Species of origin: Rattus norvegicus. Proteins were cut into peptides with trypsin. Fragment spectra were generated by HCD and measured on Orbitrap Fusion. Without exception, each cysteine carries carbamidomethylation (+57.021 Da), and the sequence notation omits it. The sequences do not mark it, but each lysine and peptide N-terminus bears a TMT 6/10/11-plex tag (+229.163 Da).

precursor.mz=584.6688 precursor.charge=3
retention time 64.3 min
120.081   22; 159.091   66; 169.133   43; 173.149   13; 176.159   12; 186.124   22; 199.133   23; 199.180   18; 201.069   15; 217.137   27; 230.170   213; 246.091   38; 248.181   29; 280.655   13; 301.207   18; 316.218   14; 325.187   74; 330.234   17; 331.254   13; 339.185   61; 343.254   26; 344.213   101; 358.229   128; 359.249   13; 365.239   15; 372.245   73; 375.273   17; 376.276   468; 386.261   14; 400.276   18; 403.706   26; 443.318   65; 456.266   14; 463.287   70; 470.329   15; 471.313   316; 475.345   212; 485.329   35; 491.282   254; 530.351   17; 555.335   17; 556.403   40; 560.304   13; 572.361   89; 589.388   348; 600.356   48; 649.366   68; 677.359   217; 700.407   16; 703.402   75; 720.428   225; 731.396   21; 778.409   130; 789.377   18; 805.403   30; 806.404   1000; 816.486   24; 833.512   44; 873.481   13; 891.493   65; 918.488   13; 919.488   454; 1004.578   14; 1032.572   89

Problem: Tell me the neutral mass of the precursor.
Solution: Neutral mass = 3 × (m/z − 1.00728) = 1750.985 Da.

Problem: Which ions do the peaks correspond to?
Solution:
ion	m/z
y1	376.276
y2	475.345
y3	589.388
y4	720.428
y5	833.512
b1	344.213
b2	491.282
b3	677.359
b4	806.404
b5	919.488
b6	1032.572
y1-NH3	359.249
y3-NH3	572.361
y4-NH3	703.402
y5-NH3	816.486
b4-NH3	789.377
a1	316.218
a2	463.287
a3	649.366
a4	778.409
a5	891.493
a6	1004.578
internal-MN	246.091
F immonium	120.081
W immonium	159.091
cleaved tag	230.170

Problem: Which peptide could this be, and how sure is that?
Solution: NFWELLMNVK [confident, 99%]

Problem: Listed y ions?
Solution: y1, y2, y3, y4 and y5.

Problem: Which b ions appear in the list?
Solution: b1, b2, b3, b4, b5 and b6.

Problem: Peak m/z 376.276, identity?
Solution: m/z 376.276 is y1: the last residue (K), charge 1+.

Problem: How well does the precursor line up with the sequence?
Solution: The m/z should be 584.6688 in theory, so the error is 0.0 ppm.